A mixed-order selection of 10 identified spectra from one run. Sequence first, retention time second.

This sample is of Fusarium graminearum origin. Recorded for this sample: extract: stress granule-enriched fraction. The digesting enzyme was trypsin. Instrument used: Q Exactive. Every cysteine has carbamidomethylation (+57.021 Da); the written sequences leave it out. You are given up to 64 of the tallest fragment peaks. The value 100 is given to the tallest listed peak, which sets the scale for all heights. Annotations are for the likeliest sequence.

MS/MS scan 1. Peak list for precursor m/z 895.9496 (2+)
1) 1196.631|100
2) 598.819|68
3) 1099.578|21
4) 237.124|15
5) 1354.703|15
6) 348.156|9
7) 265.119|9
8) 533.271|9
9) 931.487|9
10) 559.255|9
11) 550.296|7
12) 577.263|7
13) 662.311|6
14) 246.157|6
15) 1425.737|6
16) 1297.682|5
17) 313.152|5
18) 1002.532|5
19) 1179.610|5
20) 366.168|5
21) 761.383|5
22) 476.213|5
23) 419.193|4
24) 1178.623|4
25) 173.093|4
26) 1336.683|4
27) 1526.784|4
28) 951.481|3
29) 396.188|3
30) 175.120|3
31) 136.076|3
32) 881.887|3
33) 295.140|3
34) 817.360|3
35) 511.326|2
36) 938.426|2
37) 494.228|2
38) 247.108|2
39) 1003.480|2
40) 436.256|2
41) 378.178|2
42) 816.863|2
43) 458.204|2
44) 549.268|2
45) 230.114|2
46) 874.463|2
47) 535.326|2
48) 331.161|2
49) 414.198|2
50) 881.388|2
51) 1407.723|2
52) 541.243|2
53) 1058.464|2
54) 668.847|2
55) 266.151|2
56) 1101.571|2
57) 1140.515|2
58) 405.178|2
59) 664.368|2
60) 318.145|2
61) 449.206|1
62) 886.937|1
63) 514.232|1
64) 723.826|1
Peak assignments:
y1+	175.120
y2+	246.157
y5+	533.271
y6+	662.311
y7+	761.383
y8+	874.463
y9+	931.487
y10+	1002.532
y11+	1099.578
y11++	550.296
y12+	1196.631
y12++	598.819
y13+	1297.682
y14+	1354.703
y15+	1425.737
y16+	1526.784
b2+	265.119
b3+	366.168
b5+	494.228
y12-H2O+	1178.623
y12-NH3+	1179.610
y14-H2O+	1336.683
y14-H2O++	668.847
y15-H2O+	1407.723
b2-H2O+	247.108
b3-H2O+	348.156
b4-H2O+	419.193
b5-H2O+	476.213
b6-H2O+	577.263
a2+	237.124
TA internal	173.093
TAG internal	230.114
PPA internal	266.151
TAGT internal	331.161
PPAGL internal	436.256
PPAGLV internal	535.326
Y immonium	136.076
Best match: TYTAGTPPAGLVEGTEAR, probability 0.99
Eluted at 35.9 min

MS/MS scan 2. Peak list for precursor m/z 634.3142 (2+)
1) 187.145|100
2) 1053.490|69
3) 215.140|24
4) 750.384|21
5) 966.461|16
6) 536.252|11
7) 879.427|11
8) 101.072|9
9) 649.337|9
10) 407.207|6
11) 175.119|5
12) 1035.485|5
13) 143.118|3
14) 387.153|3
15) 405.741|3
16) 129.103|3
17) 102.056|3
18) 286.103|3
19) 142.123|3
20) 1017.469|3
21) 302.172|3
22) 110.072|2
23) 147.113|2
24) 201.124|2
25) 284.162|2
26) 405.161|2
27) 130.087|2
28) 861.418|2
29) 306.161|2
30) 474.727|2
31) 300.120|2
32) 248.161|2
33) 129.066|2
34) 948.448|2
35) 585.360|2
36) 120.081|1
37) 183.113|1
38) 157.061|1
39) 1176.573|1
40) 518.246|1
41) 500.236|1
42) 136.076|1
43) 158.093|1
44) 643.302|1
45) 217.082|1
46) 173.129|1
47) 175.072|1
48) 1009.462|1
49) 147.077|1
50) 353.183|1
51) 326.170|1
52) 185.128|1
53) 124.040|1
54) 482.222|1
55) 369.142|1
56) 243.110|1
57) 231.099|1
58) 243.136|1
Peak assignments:
y1+	175.119
y2+	306.161
y3+	407.207
y4+	536.252
y5+	649.337
y6+	750.384
y7+	879.427
y8+	966.461
y9+	1053.490
b2+	215.140
b3+	302.172
b5+	518.246
b8+	861.418
y1-NH3+	158.093
y8-H2O+	948.448
y8-H2O++	474.727
y9-H2O+	1035.485
b3-H2O+	284.162
b5-H2O+	500.236
a2+	187.145
SS-CO internal	147.077
SS-H2O internal	157.061
LS-CO internal	173.129
SS internal	175.072
LS-H2O internal	183.113
LS internal	201.124
SE internal	217.082
ET internal	231.099
IE internal	243.136
SSET internal	405.161
E immonium	102.056
Best match: TLSSETIETMR, probability 0.99
Eluted at 33.2 min

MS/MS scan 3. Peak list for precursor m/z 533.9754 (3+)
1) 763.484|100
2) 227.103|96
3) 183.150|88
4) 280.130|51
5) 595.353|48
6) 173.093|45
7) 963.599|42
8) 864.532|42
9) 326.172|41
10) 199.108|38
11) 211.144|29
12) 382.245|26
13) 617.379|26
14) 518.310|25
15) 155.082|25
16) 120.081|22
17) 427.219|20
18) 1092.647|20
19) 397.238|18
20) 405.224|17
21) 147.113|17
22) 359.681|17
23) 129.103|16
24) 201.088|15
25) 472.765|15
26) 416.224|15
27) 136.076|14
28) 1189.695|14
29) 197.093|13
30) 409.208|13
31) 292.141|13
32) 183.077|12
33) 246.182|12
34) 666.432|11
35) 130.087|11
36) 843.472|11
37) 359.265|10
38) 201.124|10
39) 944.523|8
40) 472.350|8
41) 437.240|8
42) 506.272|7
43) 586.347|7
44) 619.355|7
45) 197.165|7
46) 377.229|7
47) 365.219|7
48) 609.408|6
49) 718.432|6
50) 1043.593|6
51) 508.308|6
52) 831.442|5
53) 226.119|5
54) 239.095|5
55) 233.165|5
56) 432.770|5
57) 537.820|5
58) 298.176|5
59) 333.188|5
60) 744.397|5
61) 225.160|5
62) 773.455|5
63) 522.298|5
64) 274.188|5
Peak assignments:
y1+	147.113
y2+	246.182
y3+	359.265
y4+	472.350
y5+	609.408
y6+	666.432
y7+	763.484
y7++	382.245
y8+	864.532
y8++	432.770
y9+	963.599
y10+	1092.647
y11+	1189.695
y11++	595.353
b2+	201.088
y1-H2O+	129.103
y1-NH3+	130.087
y10-H2O++	537.820
y11-H2O++	586.347
b2-H2O+	183.077
b3-H2O+	280.130
a2+	173.093
PG internal	155.082
PL-CO internal	183.150
TP internal	199.108
VT internal	201.124
PL internal	211.144
PE internal	227.103
PGH internal	292.141
VTP internal	298.176
PEV internal	326.172
PGHI internal	405.224
PEVT internal	427.219
PLPE internal	437.240
PGHIL internal	518.310
PGHILV internal	617.379
Best match: EAPLPEVTPGHILVK, probability 0.99
Eluted at 43.7 min

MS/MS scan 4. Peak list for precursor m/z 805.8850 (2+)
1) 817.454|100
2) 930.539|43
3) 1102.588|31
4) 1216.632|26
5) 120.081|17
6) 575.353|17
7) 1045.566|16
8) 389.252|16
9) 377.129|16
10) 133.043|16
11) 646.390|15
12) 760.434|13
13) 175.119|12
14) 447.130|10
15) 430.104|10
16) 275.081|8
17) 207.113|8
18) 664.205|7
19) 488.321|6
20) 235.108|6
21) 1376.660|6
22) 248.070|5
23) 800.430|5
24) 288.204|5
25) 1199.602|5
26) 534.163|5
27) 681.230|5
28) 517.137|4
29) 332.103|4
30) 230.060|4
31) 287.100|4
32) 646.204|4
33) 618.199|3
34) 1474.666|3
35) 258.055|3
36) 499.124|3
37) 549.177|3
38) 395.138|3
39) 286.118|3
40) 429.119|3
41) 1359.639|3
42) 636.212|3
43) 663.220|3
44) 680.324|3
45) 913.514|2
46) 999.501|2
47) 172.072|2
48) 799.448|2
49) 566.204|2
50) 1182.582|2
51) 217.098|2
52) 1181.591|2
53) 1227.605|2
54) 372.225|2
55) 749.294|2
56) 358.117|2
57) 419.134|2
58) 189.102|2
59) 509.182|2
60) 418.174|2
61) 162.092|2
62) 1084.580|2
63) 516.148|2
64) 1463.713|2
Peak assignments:
y1+	175.119
y2+	288.204
y3+	389.252
y4+	488.321
y5+	575.353
y6+	646.390
y7+	760.434
y8+	817.454
y9+	930.539
y10+	1045.566
y11+	1102.588
y12+	1216.632
y13+	1376.660
b2+	235.108
b3+	395.138
b4+	509.182
b5+	566.204
b6+	681.230
y3-NH3+	372.225
y8-H2O+	799.448
y8-NH3+	800.430
y9-NH3+	913.514
y11-H2O+	1084.580
y12-NH3+	1199.602
y13-NH3+	1359.639
y13-NH3++	680.324
b2-H2O+	217.098
b3-H2O+	377.129
b5-NH3+	549.177
b6-H2O+	663.220
b6-NH3+	664.205
a2+	207.113
NG internal	172.072
SC-H2O internal	230.060
SC internal	248.070
CN internal	275.081
NGD internal	287.100
CNG internal	332.103
SCNG internal	419.134
CNGD internal	447.130
F immonium	120.081
C(cam) immonium	133.043
Best match: FSCNGDIGNASVTLR, probability 0.99
Eluted at 36.1 min

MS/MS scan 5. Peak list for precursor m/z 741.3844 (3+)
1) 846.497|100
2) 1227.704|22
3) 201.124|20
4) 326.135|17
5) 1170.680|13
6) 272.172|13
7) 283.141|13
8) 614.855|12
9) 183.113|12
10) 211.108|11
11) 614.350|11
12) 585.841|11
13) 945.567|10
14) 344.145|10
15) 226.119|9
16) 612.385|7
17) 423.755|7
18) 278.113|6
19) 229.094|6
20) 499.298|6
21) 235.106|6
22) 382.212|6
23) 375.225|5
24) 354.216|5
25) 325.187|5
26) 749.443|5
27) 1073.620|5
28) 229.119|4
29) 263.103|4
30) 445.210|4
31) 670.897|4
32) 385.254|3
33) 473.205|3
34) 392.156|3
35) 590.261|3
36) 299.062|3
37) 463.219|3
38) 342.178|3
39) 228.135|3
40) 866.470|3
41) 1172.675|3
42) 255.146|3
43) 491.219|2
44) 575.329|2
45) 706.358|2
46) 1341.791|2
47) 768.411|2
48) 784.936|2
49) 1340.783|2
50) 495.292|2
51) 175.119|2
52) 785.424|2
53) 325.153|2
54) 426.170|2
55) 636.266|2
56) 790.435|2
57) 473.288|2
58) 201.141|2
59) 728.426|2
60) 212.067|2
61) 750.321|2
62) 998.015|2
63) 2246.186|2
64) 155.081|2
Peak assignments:
y1+	175.119
y2+	272.172
y3+	385.254
y4+	499.298
y5+	612.385
y6+	749.443
y6++	375.225
y7+	846.497
y7++	423.755
y8+	945.567
y8++	473.288
y9+	1073.620
y10+	1170.680
y10++	585.841
y11+	1227.704
y11++	614.350
y12+	1340.783
y12++	670.897
y14++	784.936
y15++	866.470
b2+	229.119
b3+	344.145
b4+	491.219
y2-NH3+	255.146
b2-H2O+	211.108
b3-H2O+	326.135
b4-H2O+	473.205
b5-H2O+	636.266
b6-H2O+	750.321
a2+	201.124
a4+	463.219
GP internal	155.081
PQ internal	226.119
NL internal	228.135
NN internal	229.094
DF internal	263.103
YN internal	278.113
GPQ internal	283.141
PQV internal	325.187
NNL internal	342.178
NLGP internal	382.212
YNN internal	392.156
DFY internal	426.170
PHLNI internal	575.329
y11++ M+1	614.855
y12+ M+1	1341.791
Best match: EVDFYNNLGPQVPHLNIPR, probability 0.99
Eluted at 52.8 min

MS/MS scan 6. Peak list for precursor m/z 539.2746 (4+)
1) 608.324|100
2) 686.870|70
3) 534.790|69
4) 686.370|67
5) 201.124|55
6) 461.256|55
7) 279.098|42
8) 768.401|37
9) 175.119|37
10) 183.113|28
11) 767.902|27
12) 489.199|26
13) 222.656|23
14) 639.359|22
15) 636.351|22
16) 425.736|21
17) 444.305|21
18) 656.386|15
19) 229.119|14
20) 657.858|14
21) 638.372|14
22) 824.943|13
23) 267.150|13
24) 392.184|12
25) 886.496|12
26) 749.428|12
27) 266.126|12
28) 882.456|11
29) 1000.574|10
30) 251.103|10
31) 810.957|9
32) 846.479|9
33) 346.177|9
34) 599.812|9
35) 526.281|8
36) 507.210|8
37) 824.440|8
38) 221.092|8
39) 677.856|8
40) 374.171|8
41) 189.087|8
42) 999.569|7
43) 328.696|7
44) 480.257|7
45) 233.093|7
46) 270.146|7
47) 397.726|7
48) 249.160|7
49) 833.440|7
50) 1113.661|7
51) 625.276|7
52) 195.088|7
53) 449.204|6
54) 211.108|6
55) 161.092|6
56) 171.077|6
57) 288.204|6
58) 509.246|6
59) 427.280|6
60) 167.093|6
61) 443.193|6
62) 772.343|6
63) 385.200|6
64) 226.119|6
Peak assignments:
y1+	175.119
y3+	444.305
y3++	222.656
y5+	656.386
y5++	328.696
y7++	425.736
y8++	461.256
y9++	534.790
y10++	608.324
y11++	657.858
y12++	686.370
y13++	767.902
y14++	824.440
b2+	229.119
b3+	392.184
b4+	507.210
y3-NH3+	427.280
y5-H2O+	638.372
y5-NH3+	639.359
y7-NH3+	833.440
y9-NH3++	526.281
y10-NH3++	599.812
y12-NH3++	677.856
b2-H2O+	211.108
b3-H2O+	374.171
b4-H2O+	489.199
a2+	201.124
GH-CO internal	167.093
GH internal	195.088
YG internal	221.092
YD-CO internal	251.103
AGH internal	266.126
YD internal	279.098
DLYG internal	449.204
y12++ M+1	686.870
y13++ M+1	768.401
y14++ M+1	824.943
Best match: EVYDLYGVFFAGHPDLRR, probability 0.99
Apparently also in the isolation window: STVATALEQHLLHLGVAAYR, charge 4, m/z 538.30; its peaks: b2+ 189.087, y4+ 480.257, y6+ 636.351, y7+ 749.428, y8+ 886.496, y9+ 999.569
Eluted at 56.7 min

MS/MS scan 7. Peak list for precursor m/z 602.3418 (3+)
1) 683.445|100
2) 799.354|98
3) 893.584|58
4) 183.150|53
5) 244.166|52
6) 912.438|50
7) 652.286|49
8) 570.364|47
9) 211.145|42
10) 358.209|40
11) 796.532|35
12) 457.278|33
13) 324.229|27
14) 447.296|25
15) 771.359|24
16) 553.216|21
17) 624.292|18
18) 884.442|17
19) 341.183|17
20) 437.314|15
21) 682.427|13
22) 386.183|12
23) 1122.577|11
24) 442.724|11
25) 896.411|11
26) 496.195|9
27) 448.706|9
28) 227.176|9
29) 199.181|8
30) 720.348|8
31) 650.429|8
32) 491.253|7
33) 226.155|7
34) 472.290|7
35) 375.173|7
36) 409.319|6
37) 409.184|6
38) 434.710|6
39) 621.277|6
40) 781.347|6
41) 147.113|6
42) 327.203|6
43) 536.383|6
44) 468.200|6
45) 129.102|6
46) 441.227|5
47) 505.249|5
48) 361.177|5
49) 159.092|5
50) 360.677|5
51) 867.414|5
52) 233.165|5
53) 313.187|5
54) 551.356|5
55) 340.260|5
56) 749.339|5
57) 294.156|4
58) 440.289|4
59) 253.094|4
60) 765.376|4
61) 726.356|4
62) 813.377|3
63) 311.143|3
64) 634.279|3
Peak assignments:
y1+	147.113
y2+	244.166
y3+	358.209
y4+	457.278
y5+	570.364
y6+	683.445
y7+	796.532
y8+	893.584
y8++	447.296
b4+	496.195
b5+	553.216
b6+	652.286
b7+	799.354
b8+	912.438
b9++	505.249
b10+	1122.577
y1-H2O+	129.102
y2-H2O+	226.155
y3-NH3+	341.183
b6-H2O+	634.279
b7-H2O+	781.347
a4+	468.200
a6+	624.292
a7+	771.359
a8+	884.442
IP-CO internal	183.150
LL-CO internal	199.181
IP internal	211.145
LL internal	227.176
DH internal	253.094
HGV internal	294.156
IPL internal	324.229
LVN internal	327.203
LLL internal	340.260
DHGV internal	409.184
IPLL internal	437.314
LLVN internal	440.289
HGVF internal	441.227
PLLLV internal	536.383
PLLLVN internal	650.429
W immonium	159.092
Best match: GWDHGVFIPLLLVNPK, probability 0.99
Eluted at 66.7 min

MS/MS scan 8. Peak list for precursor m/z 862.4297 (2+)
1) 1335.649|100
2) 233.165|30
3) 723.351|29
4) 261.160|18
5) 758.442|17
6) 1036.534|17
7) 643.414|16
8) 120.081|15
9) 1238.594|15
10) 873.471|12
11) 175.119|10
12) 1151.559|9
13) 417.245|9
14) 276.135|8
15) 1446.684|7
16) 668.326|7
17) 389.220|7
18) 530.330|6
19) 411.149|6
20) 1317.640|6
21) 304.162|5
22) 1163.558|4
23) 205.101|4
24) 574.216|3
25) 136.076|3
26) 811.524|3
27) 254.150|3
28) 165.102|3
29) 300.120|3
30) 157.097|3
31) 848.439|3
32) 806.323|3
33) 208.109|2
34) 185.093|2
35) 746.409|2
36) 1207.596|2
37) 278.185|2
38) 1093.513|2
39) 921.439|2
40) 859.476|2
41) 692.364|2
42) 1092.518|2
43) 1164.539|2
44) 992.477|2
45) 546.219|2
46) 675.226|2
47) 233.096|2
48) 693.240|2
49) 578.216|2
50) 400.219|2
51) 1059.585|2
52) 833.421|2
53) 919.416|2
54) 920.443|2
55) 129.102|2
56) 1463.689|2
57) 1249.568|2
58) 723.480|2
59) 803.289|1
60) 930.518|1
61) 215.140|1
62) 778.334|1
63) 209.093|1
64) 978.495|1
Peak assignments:
y1+	175.119
y2+	304.162
y3+	417.245
y4+	530.330
y5+	643.414
y6+	758.442
y7+	873.471
y8+	1036.534
y9+	1151.559
y10+	1238.594
y11+	1335.649
y11++	668.326
b2+	261.160
b3+	389.220
y3-NH3+	400.219
y11-H2O+	1317.640
y12-NH3+	1446.684
y12-H2O++	723.351
a2+	233.165
PS-CO internal	157.097
PS internal	185.093
FQ internal	276.135
PSD internal	300.120
PSDYDD internal	693.240
F immonium	120.081
Y immonium	136.076
Best match: LFQPSDYDDLIIER, probability 0.99
Eluted at 54.1 min

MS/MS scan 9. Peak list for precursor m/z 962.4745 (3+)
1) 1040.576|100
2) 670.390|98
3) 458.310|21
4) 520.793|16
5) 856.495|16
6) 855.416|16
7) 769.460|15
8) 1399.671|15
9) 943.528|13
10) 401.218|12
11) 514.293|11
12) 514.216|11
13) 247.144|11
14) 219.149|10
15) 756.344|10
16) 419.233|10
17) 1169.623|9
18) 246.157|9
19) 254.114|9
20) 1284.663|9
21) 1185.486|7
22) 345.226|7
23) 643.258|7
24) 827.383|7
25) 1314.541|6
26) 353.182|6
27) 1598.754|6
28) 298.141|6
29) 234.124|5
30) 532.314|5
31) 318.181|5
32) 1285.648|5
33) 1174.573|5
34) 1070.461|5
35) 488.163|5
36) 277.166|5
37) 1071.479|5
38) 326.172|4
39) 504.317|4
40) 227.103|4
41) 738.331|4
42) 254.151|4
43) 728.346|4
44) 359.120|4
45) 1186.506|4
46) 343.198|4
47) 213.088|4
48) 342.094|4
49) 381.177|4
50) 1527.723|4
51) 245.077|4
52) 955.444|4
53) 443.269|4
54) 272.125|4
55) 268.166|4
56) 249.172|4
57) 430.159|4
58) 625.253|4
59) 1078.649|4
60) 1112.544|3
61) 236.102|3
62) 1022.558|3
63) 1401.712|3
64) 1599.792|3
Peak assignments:
y2+	246.157
y3+	345.226
y4+	458.310
y6+	670.390
y7+	769.460
y8+	856.495
y9+	943.528
y10+	1040.576
y10++	520.793
y11+	1169.623
y12+	1284.663
y13+	1399.671
y14+	1527.723
y15+	1598.754
b2+	247.144
b3+	318.181
b4+	419.233
b5+	532.314
b11+	1174.573
y10-H2O+	1022.558
b4-H2O+	401.218
a2+	219.149
a5+	504.317
PD internal	213.088
PE internal	227.103
DE internal	245.077
PSS-H2O internal	254.114
PSS internal	272.125
PEA internal	298.141
PDL internal	326.172
QDD internal	359.120
AQDD internal	430.159
QDDE internal	488.163
PEATD internal	514.216
PEATDE internal	643.258
Best match: FVATLPEATDELAQDDEPSSVPDLVAR, probability 0.99
Eluted at 56.2 min

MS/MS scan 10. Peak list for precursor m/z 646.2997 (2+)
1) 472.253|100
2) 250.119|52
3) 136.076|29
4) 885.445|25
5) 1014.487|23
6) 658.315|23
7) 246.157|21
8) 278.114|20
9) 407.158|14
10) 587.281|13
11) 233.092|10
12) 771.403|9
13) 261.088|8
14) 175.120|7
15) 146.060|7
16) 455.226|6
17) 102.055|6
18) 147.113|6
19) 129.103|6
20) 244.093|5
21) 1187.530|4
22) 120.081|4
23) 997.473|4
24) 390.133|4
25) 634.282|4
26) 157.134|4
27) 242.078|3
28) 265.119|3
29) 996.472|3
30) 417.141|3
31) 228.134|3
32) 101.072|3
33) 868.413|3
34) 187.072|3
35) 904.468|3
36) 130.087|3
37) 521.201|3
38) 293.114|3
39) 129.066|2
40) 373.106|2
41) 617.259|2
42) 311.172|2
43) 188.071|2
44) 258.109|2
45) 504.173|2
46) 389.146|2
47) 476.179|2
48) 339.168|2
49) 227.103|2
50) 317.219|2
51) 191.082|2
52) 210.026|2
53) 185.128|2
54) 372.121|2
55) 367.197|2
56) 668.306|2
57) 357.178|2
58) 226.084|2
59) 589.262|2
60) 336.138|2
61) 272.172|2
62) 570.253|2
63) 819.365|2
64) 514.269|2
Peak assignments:
y1+	175.120
y2+	246.157
y4+	472.253
y5+	587.281
y6+	658.315
y7+	771.403
y8+	885.445
y9+	1014.487
b2+	278.114
b3+	407.158
b4+	521.201
b5+	634.282
y4-NH3+	455.226
y5-NH3+	570.253
y8-NH3+	868.413
y9-H2O+	996.472
b2-NH3+	261.088
b3-H2O+	389.146
b3-NH3+	390.133
b4-NH3+	504.173
b5-NH3+	617.259
a2+	250.119
LA-CO internal	157.134
LA internal	185.128
AD internal	187.072
EN-H2O internal	226.084
PE internal	227.103
NL internal	228.134
EN internal	244.093
YE-CO internal	265.119
YE internal	293.114
ENL-H2O internal	339.168
ENL internal	357.178
E immonium	102.055
Y immonium	136.076
y9-H2O+ M+1	997.473
Best match: NYENLADPEAR, probability 0.99
Eluted at 28.5 min